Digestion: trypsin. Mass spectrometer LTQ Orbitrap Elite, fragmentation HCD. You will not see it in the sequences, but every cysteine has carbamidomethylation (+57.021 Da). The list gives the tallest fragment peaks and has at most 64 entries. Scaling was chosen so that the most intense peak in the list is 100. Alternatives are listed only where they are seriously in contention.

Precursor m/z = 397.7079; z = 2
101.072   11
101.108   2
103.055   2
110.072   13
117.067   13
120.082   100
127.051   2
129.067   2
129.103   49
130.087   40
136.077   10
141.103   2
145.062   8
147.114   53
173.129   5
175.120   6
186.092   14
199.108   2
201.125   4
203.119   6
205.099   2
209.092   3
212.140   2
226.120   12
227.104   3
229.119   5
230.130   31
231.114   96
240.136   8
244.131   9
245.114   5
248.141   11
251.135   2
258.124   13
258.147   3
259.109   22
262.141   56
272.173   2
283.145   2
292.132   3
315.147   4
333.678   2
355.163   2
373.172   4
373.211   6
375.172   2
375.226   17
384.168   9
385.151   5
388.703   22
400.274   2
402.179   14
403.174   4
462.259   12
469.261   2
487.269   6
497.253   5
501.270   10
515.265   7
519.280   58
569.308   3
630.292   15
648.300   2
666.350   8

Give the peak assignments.
| m/z | ion |
|---|---|
| 101.07 | a1 |
| 101.11 | immonium K |
| 117.07 | int GS-CO |
| 120.08 | immonium F |
| 127.05 | int GS-H2O |
| 129.10 | y1-H2O |
| 130.09 | y1-NH3 |
| 145.06 | int GS |
| 147.11 | y1 |
| 173.13 | int SL-CO |
| 201.13 | int SL |
| 205.10 | int FG |
| 229.12 | int LD |
| 240.14 | int GSL-H2O |
| 244.13 | y2-H2O |
| 245.11 | y2-NH3 |
| 248.14 | a2 |
| 251.14 | y5-H2O²⁺ |
| 258.12 | b2-H2O |
| 258.15 | int GSL |
| 259.11 | b2-NH3 |
| 262.14 | y2 |
| 292.13 | int FGS |
| 315.15 | b3-H2O |
| 333.68 | y6²⁺ |
| 373.17 | int GSLD |
| 375.23 | y3 |
| 388.70 | p-H2O²⁺ |
| 402.18 | b4-H2O |
| 462.26 | y4 |
| 501.27 | y5-H2O |
| 515.27 | b5-H2O |
| 519.28 | y5 |
| 630.29 | b6-H2O |
| 648.30 | b6 |
| 666.35 | y6 |

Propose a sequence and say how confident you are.
QFGSLDK
Posterior probability: 0.99
Not ruled out: none close

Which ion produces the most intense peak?
The peak at m/z 120.082 belongs to immonium F, i.e. the immonium ion of phenylalanine.